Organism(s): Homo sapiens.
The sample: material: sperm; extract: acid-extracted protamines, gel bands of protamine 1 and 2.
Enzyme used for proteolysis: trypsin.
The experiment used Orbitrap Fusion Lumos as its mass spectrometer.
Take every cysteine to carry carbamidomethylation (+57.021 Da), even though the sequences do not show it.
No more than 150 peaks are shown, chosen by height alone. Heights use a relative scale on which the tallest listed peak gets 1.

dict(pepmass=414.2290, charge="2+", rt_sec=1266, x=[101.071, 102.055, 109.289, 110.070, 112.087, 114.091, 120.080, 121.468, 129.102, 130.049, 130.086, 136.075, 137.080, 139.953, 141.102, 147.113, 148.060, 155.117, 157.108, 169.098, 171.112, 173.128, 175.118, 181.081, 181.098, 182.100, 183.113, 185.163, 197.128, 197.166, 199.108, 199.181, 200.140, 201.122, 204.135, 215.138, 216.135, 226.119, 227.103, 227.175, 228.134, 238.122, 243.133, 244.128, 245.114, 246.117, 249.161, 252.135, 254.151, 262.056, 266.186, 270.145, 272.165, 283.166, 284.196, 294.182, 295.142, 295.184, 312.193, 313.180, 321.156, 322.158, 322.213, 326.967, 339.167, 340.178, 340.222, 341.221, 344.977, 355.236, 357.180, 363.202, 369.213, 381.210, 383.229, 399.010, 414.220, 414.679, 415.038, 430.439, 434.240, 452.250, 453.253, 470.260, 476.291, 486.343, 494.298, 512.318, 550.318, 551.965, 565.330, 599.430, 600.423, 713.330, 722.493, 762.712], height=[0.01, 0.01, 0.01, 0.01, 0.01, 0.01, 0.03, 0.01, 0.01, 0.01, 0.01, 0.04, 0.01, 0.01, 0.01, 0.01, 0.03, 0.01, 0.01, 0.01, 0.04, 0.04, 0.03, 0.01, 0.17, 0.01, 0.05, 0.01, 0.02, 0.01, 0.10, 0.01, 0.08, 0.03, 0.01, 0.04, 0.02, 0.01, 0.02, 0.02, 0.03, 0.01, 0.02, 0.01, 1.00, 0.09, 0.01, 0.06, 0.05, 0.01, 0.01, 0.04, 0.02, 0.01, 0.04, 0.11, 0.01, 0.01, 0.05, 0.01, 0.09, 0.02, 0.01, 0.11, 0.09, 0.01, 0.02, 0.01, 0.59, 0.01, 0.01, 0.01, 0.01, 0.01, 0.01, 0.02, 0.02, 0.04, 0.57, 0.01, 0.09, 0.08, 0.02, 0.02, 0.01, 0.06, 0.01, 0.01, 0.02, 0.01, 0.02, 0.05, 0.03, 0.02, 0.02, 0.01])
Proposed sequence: LSAPTIPE [confident]
Theoretical neutral mass: 826.4436 Da
Precursor error: -0.2 ppm
Explained intensity: 37%
Bonds covered: 6 of 7
Protein's organism: Homo sapiens
Observed mass: 826.443 Da
Peak annotations: imm E at 102.055, y1-H2O at 130.049, y1 at 148.060, a2 at 173.128, b2-H2O at 183.113, b2 at 201.122, y2-H2O at 227.103, y2 at 245.114, y2 isotope at 246.117, APT-H2O internal at 252.135, b3-H2O at 254.151, APT internal at 270.145, b3 at 272.165, PTI-H2O internal at 294.182, PTI-H2O internal isotope at 295.184, PTI internal at 312.193, b4 at 369.213, APTI internal at 383.229, b5-H2O at 452.250, b5-H2O isotope at 453.253, b5 at 470.260, b6-H2O at 565.330